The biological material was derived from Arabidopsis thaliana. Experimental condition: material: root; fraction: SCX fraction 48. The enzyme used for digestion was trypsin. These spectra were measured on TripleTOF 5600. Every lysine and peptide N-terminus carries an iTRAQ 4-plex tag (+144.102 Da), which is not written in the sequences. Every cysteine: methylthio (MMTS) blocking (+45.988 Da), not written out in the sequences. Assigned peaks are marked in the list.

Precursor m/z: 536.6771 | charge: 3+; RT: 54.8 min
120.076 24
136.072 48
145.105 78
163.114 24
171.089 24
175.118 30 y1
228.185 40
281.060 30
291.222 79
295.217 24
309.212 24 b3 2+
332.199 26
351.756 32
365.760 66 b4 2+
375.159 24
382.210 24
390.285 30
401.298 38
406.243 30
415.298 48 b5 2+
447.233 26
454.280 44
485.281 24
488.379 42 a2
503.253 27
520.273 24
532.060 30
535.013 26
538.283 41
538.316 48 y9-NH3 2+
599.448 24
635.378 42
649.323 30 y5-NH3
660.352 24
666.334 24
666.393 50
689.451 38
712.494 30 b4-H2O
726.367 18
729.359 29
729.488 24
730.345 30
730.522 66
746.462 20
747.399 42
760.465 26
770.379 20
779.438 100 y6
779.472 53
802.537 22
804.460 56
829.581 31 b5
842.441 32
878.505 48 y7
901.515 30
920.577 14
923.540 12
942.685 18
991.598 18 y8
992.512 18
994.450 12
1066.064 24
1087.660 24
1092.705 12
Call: KVTLVLQSYIR (confidence 0.90)
Modified residues: only the fixed ones; Mass error: +5.0 ppm; Cleavages seen: 4 of 10; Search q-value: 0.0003; Neutral mass: 1607.009 Da; Residues whose order the peaks leave open: K1-T3, L6-I10